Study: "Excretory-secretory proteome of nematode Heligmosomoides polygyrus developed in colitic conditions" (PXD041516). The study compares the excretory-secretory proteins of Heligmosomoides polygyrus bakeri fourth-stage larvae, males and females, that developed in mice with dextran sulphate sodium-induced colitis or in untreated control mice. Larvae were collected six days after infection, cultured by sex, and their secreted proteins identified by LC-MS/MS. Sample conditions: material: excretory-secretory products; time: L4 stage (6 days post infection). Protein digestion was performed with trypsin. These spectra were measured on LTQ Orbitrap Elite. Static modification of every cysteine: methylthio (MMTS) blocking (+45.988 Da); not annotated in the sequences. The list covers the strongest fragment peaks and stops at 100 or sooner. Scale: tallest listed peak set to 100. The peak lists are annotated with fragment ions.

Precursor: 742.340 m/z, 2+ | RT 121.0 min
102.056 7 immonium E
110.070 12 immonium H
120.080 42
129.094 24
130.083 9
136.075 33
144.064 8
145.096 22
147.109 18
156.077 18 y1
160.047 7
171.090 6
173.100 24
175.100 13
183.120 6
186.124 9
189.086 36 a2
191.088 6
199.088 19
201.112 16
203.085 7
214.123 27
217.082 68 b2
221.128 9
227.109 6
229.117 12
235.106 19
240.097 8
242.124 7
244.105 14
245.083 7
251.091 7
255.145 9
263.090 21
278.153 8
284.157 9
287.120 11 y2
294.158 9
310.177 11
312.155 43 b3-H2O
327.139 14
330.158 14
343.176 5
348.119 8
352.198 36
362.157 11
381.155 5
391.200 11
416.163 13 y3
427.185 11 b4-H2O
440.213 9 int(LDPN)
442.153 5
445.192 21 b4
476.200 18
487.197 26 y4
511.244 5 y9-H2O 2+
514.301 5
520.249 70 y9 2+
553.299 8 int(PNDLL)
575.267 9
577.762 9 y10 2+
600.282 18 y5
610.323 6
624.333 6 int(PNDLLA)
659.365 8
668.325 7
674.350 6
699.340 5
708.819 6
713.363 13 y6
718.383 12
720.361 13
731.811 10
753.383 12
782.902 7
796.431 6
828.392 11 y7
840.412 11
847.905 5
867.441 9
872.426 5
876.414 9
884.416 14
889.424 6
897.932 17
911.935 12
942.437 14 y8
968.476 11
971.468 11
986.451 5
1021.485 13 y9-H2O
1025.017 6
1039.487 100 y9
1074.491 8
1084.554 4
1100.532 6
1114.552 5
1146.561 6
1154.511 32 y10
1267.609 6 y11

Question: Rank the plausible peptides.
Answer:
* DTLDPNDLLAEMH [99%]

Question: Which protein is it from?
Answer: Transthyretin-like family protein (HPBE_LOCUS9296, A0A183FP04), residues 48 to 60.